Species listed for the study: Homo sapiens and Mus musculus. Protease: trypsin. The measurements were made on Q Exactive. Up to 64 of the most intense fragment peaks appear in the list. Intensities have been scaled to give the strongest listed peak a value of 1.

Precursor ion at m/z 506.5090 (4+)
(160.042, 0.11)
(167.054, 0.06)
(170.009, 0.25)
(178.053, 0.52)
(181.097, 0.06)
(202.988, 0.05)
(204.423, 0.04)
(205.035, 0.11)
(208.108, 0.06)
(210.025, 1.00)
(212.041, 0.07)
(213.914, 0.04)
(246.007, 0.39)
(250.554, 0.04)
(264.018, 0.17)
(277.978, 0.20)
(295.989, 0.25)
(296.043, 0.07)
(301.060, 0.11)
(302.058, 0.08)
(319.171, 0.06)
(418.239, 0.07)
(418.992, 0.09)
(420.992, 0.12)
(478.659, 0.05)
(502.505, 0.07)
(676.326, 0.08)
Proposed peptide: QPEPTKFDYLKEEVGSR
Estimated probability: 60%
Ions assigned: 208.108 b2-H2O; 319.171 y3; 418.239 y4; 676.326 y6